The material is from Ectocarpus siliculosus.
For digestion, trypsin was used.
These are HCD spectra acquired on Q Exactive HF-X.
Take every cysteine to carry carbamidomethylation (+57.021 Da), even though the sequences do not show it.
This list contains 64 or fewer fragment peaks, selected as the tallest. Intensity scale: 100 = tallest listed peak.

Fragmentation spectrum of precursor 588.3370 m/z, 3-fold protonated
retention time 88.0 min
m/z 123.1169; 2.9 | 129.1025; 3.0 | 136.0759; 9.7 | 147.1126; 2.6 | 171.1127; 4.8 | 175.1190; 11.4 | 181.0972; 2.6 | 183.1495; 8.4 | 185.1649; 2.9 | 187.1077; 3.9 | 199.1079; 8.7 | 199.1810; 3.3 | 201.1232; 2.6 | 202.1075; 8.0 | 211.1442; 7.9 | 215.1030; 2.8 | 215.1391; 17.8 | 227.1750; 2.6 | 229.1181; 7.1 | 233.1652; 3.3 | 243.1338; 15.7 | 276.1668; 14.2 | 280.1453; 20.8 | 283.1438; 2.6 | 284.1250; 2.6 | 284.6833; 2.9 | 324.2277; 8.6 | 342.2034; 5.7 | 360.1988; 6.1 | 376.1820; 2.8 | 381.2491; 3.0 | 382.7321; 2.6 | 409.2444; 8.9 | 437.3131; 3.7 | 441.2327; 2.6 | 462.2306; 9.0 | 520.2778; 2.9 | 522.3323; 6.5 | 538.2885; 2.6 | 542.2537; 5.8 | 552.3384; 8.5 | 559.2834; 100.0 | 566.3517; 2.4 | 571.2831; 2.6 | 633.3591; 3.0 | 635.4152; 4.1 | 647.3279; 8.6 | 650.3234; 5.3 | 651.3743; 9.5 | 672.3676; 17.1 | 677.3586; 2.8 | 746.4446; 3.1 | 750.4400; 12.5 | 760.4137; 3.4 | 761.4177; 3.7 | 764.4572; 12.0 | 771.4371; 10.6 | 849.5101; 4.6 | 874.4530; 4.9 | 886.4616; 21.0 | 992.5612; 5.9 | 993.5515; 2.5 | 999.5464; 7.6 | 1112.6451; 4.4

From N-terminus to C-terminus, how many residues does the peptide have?
16 residues in total.

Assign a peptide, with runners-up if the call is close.
  IEPTPILIDVLPGETR (confidence 0.99)

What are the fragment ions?
171.1127 int(PT-CO) | 175.1190 y(1) | 181.0972 int(PT-H2O) | 183.1495 int(PI-CO) | 187.1077 int(DV-CO) | 199.1079 int(PT) | 199.1810 int(IL-CO) | 201.1232 int(ID-CO) | 211.1442 int(PI) | 215.1030 int(DV) | 215.1391 a(2) | 227.1750 int(IL) | 229.1181 int(ID) | 243.1338 b(2) | 276.1668 y(2) | 280.1453 y(5)++ | 284.1250 int(PGE) | 324.2277 int(PIL) | 342.2034 int(LID) | 409.2444 int(PTPI) | 437.3131 int(PILI) | 441.2327 b(4) | 462.2306 y(4) | 520.2778 b(5)-H2O | 522.3323 int(PTPIL) | 538.2885 b(5) | 542.2537 y(5)-NH3 | 552.3384 int(PILID) | 559.2834 y(5) | 633.3591 b(6)-H2O | 635.4152 int(PTPILI) | 651.3743 b(6) | 672.3676 y(6) | 746.4446 b(7)-H2O | 764.4572 b(7) | 771.4371 y(7) | 886.4616 y(8) | 992.5612 b(9) | 999.5464 y(9)

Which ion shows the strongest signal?
The ion observed at m/z 559.2834 is y(5). It represents the last 5 residues (PGETR), charge 1+.